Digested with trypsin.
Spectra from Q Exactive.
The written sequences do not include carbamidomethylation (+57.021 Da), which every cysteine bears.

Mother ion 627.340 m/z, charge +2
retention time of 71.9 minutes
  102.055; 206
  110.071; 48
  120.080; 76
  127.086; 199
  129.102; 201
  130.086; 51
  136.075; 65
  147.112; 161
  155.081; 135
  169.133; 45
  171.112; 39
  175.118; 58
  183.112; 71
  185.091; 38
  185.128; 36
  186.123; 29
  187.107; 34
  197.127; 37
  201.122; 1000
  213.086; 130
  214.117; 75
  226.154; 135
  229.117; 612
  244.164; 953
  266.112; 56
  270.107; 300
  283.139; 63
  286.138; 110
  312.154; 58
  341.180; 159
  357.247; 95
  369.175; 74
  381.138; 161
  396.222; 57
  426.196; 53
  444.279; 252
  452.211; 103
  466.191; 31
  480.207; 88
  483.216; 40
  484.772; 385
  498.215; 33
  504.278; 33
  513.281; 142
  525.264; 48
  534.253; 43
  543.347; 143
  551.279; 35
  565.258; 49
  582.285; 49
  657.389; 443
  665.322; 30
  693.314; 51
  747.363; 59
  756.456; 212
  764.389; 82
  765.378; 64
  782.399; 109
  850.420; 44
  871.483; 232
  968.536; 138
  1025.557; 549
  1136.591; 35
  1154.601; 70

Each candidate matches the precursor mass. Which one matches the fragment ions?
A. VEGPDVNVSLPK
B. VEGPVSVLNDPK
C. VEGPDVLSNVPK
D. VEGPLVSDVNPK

Choose A, VEGPDVNVSLPK.

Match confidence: high
Assignments:
* 102.055 = E immonium
* 127.086 = GP-CO internal
* 129.102 = y1-H2O
* 130.086 = y1-NH3
* 147.112 = y1
* 155.081 = GP internal
* 185.091 = PD-CO internal
* 186.123 = VN-CO internal
* 187.107 = VS internal
* 201.122 = a2
* 213.086 = PD internal
* 214.117 = VN internal
* 226.154 = y2-H2O
* 229.117 = b2
* 244.164 = y2
* 270.107 = GPD internal
* 286.138 = b3
* 312.154 = PDV internal
* 357.247 = y3
* 369.175 = GPDV internal
* 426.196 = PDVN internal
* 444.279 = y4
* 480.207 = b5-H2O
* 484.772 = y9++
* 498.215 = b5
* 504.278 = y10-H2O++
* 513.281 = y10++
* 525.264 = PDVNV internal
* 543.347 = y5
* 657.389 = y6
* 693.314 = b7-H2O
* 756.456 = y7
* 871.483 = y8
* 968.536 = y9
* 1025.557 = y10
* 1136.591 = y11-H2O
* 1154.601 = y11